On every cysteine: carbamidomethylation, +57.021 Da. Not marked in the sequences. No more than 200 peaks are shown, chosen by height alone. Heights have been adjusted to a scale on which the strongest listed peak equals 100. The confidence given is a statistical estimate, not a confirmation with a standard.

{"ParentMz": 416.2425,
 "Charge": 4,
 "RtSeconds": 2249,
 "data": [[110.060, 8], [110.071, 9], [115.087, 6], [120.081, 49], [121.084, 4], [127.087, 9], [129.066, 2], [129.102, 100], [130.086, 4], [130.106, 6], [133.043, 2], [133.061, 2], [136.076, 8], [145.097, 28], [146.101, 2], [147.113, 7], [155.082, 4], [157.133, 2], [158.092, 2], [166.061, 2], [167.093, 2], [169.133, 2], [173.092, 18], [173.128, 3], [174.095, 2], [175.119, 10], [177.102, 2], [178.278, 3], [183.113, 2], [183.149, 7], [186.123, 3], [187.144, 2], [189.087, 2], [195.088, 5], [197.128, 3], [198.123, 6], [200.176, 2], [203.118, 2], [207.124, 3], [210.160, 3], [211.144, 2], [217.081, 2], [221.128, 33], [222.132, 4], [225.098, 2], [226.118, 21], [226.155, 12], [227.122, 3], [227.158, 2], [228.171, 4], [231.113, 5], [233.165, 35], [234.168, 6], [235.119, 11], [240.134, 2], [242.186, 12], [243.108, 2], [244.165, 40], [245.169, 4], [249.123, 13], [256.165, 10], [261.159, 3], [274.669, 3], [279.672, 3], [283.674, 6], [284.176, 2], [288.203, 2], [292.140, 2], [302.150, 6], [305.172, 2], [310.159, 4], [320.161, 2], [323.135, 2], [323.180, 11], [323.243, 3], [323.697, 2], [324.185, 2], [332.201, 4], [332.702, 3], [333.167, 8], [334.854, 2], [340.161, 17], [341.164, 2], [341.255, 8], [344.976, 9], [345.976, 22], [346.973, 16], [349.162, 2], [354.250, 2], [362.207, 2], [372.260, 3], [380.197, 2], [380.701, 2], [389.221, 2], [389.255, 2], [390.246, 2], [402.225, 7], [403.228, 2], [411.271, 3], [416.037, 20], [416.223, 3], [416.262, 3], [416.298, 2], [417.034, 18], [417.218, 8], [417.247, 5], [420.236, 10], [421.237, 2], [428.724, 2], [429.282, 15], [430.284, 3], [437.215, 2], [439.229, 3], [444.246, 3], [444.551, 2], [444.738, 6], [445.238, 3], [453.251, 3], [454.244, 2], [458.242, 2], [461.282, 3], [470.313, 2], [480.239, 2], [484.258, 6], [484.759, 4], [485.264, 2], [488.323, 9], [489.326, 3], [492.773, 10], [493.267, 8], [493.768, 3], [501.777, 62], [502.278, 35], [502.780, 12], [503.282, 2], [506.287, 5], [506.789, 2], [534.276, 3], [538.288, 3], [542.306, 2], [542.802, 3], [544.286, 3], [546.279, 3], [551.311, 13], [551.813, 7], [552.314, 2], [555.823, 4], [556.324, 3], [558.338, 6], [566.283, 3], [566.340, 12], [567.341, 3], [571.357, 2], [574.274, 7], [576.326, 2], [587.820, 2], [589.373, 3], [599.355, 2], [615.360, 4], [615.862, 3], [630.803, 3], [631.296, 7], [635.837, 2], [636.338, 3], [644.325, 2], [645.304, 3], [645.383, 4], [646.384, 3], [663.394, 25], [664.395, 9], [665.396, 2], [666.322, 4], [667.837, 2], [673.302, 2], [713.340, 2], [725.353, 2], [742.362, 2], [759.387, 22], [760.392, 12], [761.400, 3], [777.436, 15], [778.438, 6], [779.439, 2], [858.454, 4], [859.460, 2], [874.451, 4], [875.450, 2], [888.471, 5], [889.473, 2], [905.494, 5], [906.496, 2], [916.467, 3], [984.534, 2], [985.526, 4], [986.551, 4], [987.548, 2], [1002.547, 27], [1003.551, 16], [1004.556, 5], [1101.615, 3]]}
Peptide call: ATFIKVPQNPHGKPK
ID confidence: confident
Modifications: none
Calculated monoisotopic mass: 1660.9413 Da
Explained intensity: 55%
Cleavages seen: 13 of 14
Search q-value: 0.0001
Protein: Nucleolin (Ncl, P09405)
Location: 510-524
Species: Mus musculus
Measured neutral mass: 1660.941 Da
Order not fixed by the main ion series: A1-T2
Matched peaks: 147.113: y1 | 244.165: y2 | 372.260: y3 | 429.282: y4 | 566.340: y5 | 283.674: y5^2 | 663.394: y6 | 332.201: y6^2 | 777.436: y7 | 389.221: y7^2 | 905.494: y8 | 453.251: y8^2 | 1002.547: y9 | 501.777: y9^2 | 334.854: y9^3 | 1101.615: y10 | 551.311: y10^2 | 615.360: y11^2 | 173.092: b2 | 320.161: b3 | 129.102: y1-H2O | 130.086: y1-NH3 | 226.155: y2-H2O | 354.250: y3-H2O | 411.271: y4-H2O | 888.471: y8-NH3 | 444.738: y8-NH3^2 | 985.526: y9-NH3 | 493.267: y9-NH3^2 | 542.802: y10-NH3^2 | 155.082: b2-H2O | 302.150: b3-H2O | 145.097: a2 | 292.140: internal PHG | 323.180: internal HGK | 340.161: internal PQN | 341.255: internal IKV | 349.162: internal NPH | 362.207: internal TFI | 389.255: internal FIK | 420.236: internal PHGK | 437.215: internal PQNP | 439.229: internal VPQN | 488.323: internal FIKV | 574.274: internal PQNPH | 631.296: internal PQNPHG | 110.071: H immonium | 120.081: F immonium | 121.084: F immonium isotope | 130.106: y1-H2O isotope | 146.101: a2 isotope | 174.095: b2 isotope | 227.158: y2-H2O isotope | 245.169: y2 isotope | 284.176: y5^2 isotope | 324.185: internal HGK isotope | 332.702: y6^2 isotope | 341.164: internal PQN isotope | 421.237: internal PHGK isotope | 430.284: y4 isotope | 445.238: y8-NH3^2 isotope | 489.326: internal FIKV isotope | 493.768: y9-NH3^2 isotope | 502.278: y9^2 isotope | 502.780: y9^2 2nd isotope | 503.282: y9^2 3rd isotope | 551.813: y10^2 isotope | 552.314: y10^2 2nd isotope | 567.341: y5 isotope | 615.862: y11^2 isotope | 664.395: y6 isotope | 665.396: y6 2nd isotope | 778.438: y7 isotope | 779.439: y7 2nd isotope | 889.473: y8-NH3 isotope | 906.496: y8 isotope | 1003.551: y9 isotope | 1004.556: y9 2nd isotope

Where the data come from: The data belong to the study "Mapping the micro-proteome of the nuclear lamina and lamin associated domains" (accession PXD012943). The material is from Mus musculus. Nuclei isolated, lysed in urea, trypsin digested, biotinylated peptides enriched with anti-biotin antibody (BioSITe), C18 desalted; nanoLC-MS/MS on Orbitrap Fusion Lumos, 95 min gradient, HCD. Protein digestion was performed with trypsin. Fragment ions were generated by HCD.